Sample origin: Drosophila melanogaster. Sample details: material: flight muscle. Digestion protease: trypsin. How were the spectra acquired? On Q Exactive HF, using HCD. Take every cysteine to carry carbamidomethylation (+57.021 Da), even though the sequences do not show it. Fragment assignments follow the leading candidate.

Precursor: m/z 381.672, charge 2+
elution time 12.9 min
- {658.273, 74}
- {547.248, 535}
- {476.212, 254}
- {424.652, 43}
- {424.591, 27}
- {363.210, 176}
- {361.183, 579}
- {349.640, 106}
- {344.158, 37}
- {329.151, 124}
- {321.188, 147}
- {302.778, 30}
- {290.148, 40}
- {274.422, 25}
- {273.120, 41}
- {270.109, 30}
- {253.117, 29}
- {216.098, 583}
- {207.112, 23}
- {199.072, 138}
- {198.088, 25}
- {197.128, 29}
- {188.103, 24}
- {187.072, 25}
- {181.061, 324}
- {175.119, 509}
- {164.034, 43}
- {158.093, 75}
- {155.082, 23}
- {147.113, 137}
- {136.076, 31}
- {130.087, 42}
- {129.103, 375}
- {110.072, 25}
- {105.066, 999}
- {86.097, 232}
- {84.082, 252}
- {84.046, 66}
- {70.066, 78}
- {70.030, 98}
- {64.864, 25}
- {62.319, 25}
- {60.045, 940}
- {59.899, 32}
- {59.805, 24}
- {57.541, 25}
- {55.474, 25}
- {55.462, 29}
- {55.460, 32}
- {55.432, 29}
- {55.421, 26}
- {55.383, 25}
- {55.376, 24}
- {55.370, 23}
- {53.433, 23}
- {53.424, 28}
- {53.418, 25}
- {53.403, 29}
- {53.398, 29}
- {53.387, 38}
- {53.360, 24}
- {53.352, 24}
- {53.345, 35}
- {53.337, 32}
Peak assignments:
  60.045 a1
  84.046 immonium Q-NH3
  158.093 y1-NH3
  175.119 y1
  187.072 internal AD
  188.103 a2
  198.088 b2-H2O
  199.072 b2-NH3
  216.098 b2
  270.109 b3-NH3
  273.120 y2-NH3
  290.148 y2
  329.151 y6-H2O++
  344.158 y3-NH3
  361.183 y3
  476.212 y4
  547.248 y5
  658.273 y6-NH3
Candidates, best first:
  SQADADR (99%)
Formula: C28H47N11O14
Calculated mass: 761.3304 Da
Order not shown by the fragments: S1-Q2